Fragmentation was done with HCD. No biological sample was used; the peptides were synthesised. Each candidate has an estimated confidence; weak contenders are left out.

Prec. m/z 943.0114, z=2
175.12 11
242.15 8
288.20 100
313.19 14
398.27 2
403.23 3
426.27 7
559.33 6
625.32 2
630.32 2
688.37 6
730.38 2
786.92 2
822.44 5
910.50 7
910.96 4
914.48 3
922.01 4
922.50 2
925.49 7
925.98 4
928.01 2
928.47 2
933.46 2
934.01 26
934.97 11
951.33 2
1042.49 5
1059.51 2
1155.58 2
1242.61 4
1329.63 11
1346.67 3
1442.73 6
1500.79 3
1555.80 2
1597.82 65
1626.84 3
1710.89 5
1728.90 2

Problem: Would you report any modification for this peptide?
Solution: None to report.

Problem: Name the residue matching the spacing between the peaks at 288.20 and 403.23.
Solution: The spacing of 115.03 matches aspartate (D), whose residue mass is 115.03.

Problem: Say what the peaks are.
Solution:
- 175.12: y1
- 288.20: y2
- 403.23: y3
- 559.33: y4
- 688.37: y5
- 1059.51: y8
- 630.32: y10²⁺
- 1346.67: y11
- 730.38: y12²⁺
- 786.92: y13²⁺
- 822.44: y14²⁺
- 242.15: b2
- 313.19: b3
- 426.27: b4
- 1597.82: b14
- 1710.89: b15
- 1042.49: y8-NH3
- 1155.58: y9-NH3
- 1242.61: y10-NH3
- 1329.63: y11-NH3
- 1442.73: y12-NH3
- 1555.80: y13-NH3
- 1626.84: y14-NH3
- 398.27: a4
- 934.01: parent-H2O²⁺

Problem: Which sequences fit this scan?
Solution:
* LQALLSSLNQEERDLR	very strong

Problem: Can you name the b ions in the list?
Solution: b2, b3, b4, b14 and b15.

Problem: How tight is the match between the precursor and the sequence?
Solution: Expected m/z 943.0105; deviation +0.9 ppm.